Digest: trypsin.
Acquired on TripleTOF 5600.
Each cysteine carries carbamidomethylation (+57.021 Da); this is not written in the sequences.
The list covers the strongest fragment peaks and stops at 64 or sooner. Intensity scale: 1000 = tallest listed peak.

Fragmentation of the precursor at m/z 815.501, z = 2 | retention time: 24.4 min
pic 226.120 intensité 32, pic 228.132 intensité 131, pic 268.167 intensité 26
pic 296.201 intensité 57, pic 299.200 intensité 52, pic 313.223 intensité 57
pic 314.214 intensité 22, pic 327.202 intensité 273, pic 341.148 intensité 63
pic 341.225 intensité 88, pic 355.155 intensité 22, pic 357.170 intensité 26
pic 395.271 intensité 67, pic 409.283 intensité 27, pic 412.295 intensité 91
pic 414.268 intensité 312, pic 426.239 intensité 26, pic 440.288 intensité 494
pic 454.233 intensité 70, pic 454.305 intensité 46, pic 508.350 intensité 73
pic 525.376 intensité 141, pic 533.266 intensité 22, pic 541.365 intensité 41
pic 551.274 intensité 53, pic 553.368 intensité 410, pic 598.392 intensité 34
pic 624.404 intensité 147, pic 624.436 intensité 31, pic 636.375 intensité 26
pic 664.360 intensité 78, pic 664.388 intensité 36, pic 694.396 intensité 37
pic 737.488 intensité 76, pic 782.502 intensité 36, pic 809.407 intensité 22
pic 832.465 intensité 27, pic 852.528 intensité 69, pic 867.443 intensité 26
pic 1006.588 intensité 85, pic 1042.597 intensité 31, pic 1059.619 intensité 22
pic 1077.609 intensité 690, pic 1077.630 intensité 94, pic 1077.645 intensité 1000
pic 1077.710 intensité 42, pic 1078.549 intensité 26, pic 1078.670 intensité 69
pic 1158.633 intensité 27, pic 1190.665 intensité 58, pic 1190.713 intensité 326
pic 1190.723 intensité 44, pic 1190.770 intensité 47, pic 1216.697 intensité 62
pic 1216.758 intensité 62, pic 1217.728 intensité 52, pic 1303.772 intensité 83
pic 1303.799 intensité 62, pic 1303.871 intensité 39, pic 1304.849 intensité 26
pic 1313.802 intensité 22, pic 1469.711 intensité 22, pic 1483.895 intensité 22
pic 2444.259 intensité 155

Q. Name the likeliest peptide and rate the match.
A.
1. GGIVILPQDLPIPAVK: 99%

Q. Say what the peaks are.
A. 414.268 (y4); 624.404 (y6); 737.488 (y7); 852.528 (y8); 1077.630 (y10); 1190.713 (y11); 1303.799 (y12); 228.132 (b3); 327.202 (b4); 440.288 (b5); 553.368 (b6); 1006.588 (b10); 1313.802 (b13); 1483.895 (b15); 1059.619 (y10-18); 412.295 (a5); 525.376 (a6); 268.167 (int PAV); 341.148 (int PQD)

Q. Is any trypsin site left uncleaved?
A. No site was missed.

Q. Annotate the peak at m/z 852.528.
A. For m/z 852.528, the assignment is y8: the last 8 residues (DLPIPAVK), charge 1+.